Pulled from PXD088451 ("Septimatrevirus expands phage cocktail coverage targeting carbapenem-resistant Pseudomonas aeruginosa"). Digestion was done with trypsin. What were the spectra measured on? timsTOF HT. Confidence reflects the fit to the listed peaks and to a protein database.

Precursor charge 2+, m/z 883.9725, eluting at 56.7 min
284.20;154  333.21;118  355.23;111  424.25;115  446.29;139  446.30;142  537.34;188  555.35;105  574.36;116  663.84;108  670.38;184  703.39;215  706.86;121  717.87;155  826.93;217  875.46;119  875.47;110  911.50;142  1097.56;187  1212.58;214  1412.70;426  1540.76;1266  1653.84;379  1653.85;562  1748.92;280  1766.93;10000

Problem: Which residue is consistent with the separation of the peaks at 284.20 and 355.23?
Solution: The separation is 71.03, consistent with alanine (A) at residue mass 71.04.

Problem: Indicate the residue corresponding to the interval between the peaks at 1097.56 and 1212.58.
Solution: The gap amounts to 115.02; the matching residue is aspartate (D) at residue mass 115.03.

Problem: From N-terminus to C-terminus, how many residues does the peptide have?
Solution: Its length is 17 residues.

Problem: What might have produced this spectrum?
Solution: ILGASIDAN(deam)AHEQLVSK (0.95)

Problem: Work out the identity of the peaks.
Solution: 284.20 b3 | 333.21 y3 | 355.23 b4 | 424.25 b5-H2O | 446.30 y4 | 537.34 b6-H2O | 555.35 b6 | 574.36 y5 | 670.38 b7 | 703.39 y6 | 706.86 y13 2+ | 717.87 b14 2+ | 875.46 precursor-NH3 2+ | 911.50 y8 | 1097.56 y10 | 1212.58 y11 | 1412.70 y13 | 1540.76 y15 | 1653.85 y16 | 1766.93 precursor

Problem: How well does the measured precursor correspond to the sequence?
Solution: Since the calculated m/z is 883.9678, the error works out to +5.3 ppm.

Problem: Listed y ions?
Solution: y3, y4, y5, y6, y8, y10, y11, y13, y15 and y16.

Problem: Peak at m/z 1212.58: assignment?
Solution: mz=1212.58; ion=y11; description=the last 11 residues (DANAHEQLVSK), charge 1+